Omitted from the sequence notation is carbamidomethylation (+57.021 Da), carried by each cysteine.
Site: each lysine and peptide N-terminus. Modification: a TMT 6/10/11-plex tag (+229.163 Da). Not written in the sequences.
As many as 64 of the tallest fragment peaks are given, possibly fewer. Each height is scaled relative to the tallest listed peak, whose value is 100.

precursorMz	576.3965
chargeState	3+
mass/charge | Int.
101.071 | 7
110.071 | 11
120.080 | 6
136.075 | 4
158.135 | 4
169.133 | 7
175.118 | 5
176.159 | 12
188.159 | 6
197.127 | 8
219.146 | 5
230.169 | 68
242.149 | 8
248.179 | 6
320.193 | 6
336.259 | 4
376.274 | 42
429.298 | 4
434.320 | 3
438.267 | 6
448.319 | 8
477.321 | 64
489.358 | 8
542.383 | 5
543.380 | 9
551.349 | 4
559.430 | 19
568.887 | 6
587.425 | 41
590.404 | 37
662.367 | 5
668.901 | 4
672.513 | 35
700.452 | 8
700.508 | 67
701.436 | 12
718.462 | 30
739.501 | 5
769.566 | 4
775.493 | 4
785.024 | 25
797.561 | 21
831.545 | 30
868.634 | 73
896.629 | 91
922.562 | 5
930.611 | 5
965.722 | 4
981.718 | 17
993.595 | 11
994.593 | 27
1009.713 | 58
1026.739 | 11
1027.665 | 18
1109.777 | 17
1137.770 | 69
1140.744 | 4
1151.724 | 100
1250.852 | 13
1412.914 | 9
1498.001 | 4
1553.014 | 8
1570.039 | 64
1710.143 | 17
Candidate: KLPVLQITK, 0.99
Mods: only the fixed ones | Chemical formula: C73[13C]12H150N15[15N]3O18 | Monoisotopic mass: 1726.1689 Da | Precursor mass error: -0.7 ppm | Bonds covered: 8 of 8 | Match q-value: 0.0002 | Taxon: Nematostella vectensis | Neutral mass: 1726.168 Da
Assigned peaks:
* 896.629 = b_4
* 868.634 = a_4
* 1137.770 = b_6
* 230.169 = cleaved tag
* 700.508 = b_2
* 477.321 = y_2
* 1009.713 = b_5
* 376.274 = y_1
* 587.425 = b_1
* 590.404 = y_3
* 672.513 = a_2
* 831.545 = y_5
* 718.462 = y_4
* 797.561 = b_3
* 559.430 = a_1
* 1027.665 = y_7
* 1109.777 = a_6
* 981.718 = a_5
* 1250.852 = b_7
* 701.436 = y_4-NH3
* 197.127 = internal PV
* 242.149 = internal LQ
* 700.452 = y_4-H2O
* 101.071 = Imm-Q
* 169.133 = internal PV-CO
* 438.267 = internal PVLQ
* 930.611 = y_6
* 1140.744 = y_8
* 769.566 = a_3
* 551.349 = internal PVLQI

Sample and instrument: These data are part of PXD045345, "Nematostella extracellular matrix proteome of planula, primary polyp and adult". Sample organism: Nematostella vectensis. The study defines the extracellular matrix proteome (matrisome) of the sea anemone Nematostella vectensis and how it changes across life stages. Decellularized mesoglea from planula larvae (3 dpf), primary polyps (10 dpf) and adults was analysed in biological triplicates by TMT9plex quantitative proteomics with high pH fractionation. Sample conditions: material: decellularized mesoglea (extracellular matrix). Peptides were generated by digestion with trypsin. The spectra were recorded on Q Exactive.